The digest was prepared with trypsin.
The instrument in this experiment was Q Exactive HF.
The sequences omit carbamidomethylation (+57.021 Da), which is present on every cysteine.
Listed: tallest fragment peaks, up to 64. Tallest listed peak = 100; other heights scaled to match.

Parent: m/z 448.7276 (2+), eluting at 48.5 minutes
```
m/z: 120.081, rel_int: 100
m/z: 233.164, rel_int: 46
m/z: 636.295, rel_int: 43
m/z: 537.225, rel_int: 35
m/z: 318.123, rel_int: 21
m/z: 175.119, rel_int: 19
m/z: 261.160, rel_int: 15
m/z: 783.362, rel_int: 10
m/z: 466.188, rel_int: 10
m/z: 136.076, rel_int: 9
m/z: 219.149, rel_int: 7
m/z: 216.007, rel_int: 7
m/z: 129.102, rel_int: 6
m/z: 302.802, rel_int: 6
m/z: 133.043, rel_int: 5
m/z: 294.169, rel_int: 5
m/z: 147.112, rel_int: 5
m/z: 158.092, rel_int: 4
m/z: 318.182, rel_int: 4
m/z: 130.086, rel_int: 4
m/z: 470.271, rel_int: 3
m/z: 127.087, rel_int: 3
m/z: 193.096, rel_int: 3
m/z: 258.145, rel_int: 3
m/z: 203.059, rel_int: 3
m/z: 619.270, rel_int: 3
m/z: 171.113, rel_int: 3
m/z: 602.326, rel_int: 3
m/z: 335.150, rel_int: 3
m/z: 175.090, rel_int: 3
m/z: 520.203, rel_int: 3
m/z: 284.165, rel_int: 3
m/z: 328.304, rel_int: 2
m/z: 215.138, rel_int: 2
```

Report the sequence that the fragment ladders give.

With m/z 448.7276 and charge 2+, the precursor has a neutral mass of 895.441 Da.

y series, C-terminal end first, starting from the mass of water plus a proton (19.018):
y1 175.119: +156.101 = R
y2 335.150: +160.031 = C(+57.02)
y3 466.188: +131.038 = M
y4 537.225: +71.037 = A
y5 636.295: +99.070 = V
y6 783.362: +147.067 = F
Remainder from the last y ion to MH+: 113.09 = L/I

The peptide matched here is LFVAMCR; its mass is calculated as 895.441 Da. Caveat: nothing in these steps tells L from I.

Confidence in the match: firm
Peak identities: {"120.081": "imm. F", "233.164": "a2", "636.295": "y5", "537.225": "y4", "318.123": "y2-NH3", "175.119": "y1", "261.160": "b2", "783.362": "y6", "466.188": "y3", "133.043": "imm. C(cam)", "158.092": "y1-NH3", "318.182": "FVA internal", "619.270": "y5-NH3", "171.113": "VA internal", "335.150": "y2", "520.203": "y4-NH3"}